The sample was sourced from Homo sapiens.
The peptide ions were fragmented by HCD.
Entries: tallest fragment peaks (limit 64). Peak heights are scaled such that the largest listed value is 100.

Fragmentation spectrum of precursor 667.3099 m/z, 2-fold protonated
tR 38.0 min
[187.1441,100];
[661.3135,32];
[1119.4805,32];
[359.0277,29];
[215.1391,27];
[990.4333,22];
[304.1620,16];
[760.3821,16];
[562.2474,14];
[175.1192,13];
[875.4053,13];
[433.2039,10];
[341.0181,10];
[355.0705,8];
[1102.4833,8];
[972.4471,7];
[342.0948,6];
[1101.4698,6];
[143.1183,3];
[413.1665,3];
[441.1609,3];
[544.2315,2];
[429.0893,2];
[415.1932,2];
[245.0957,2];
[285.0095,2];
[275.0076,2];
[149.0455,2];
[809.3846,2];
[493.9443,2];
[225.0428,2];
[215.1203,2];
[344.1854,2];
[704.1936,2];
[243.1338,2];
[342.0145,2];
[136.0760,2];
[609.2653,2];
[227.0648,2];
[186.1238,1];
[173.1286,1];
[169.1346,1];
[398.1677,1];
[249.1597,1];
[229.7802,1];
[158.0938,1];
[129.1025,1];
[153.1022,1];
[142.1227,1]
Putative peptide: TLEDDVVEEER (0.99)
PTMs: none
Chemical formula: C54H88N14O25
Theoretical neutral mass: 1332.6045 Da
Mass error: +0.6 ppm
Cleavages seen: 9 of 10
From protein: Interleukin-9 receptor (IL9R, Q01113)
Species: Homo sapiens
Measured neutral mass: 1332.605 Da
Residues the ladder does not order: T1-L2
Interpreted peaks:
175.1192,y1
304.1620,y2
433.2039,y3
562.2474,y4
661.3135,y5
760.3821,y6
875.4053,y7
990.4333,y8
1119.4805,y9
215.1391,b2
344.1854,b3
158.0938,y1-17
415.1932,y3-18
544.2315,y4-18
1101.4698,y9-18
187.1441,a2
243.1338,int LE